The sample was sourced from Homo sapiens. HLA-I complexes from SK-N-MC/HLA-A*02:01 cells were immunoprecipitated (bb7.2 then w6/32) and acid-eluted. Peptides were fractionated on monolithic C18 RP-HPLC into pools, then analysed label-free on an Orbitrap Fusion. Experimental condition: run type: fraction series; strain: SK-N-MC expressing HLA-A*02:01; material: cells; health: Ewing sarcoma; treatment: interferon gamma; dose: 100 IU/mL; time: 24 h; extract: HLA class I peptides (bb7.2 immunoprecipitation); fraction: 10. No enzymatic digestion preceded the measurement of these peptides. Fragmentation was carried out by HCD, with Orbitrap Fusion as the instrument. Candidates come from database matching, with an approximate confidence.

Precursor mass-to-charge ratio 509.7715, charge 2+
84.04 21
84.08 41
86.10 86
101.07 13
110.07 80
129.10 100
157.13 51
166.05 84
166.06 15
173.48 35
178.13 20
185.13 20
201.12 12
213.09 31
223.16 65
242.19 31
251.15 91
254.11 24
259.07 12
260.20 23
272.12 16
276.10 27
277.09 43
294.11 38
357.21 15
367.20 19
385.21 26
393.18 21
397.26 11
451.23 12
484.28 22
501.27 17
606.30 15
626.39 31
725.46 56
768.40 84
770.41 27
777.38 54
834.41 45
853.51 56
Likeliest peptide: ALDIM[Oxidation]NRAV [high, 90%]
Mods: oxidation on M5 | Elemental formula: C42H75N13O14S | Calculated monoisotopic mass: 1017.5277 Da | Mass error: +0.7 ppm | Cleavages seen: 3 of 8 | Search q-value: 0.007 | From protein: Tuftelin-interacting protein 11 (TFIP11, Q9UBB9) | Location: 707-715 | Taxon: Homo sapiens
Assignments:
- 86.10: Imm-L/I
- 157.13: a2
- 185.13: b2
- 451.23: b8(2+)
- 606.30: y5
- 770.41: y7-64
- 834.41: y7
Probable second peptide in the scan: KLPSSIVQM[Oxidation]/2 at m/z 509.78, with y1 166.05, b2 242.19, y2 294.11, y3 393.18, b6 626.39, b7 725.46, y7 777.38, b8 853.51